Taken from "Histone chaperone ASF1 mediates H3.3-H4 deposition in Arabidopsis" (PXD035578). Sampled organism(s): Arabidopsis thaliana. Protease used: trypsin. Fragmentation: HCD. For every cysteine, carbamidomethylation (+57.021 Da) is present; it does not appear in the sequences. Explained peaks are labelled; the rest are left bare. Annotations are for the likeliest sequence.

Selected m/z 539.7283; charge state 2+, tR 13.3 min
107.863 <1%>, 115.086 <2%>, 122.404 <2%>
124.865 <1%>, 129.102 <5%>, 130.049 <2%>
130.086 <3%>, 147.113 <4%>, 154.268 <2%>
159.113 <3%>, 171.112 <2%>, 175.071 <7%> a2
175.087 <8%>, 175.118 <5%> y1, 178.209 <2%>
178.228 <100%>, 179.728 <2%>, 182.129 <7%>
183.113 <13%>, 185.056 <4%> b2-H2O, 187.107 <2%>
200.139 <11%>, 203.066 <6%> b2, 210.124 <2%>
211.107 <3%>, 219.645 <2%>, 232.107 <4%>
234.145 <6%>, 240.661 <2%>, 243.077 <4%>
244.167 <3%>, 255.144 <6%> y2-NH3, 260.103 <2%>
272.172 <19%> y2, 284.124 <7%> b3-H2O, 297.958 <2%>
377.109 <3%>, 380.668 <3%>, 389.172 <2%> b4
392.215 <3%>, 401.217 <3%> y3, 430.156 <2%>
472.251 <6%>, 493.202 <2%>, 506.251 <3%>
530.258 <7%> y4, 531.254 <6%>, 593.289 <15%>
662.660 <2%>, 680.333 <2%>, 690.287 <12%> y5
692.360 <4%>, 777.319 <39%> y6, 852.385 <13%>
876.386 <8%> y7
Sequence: DSVSCEEPR - 0.99
Mods: only the fixed ones
Molecular formula: C41H67N13O19S
Theoretical neutral mass: 1077.4397 Da
Bond coverage: 7 of 8
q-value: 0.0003
Measured neutral mass: 1077.442 Da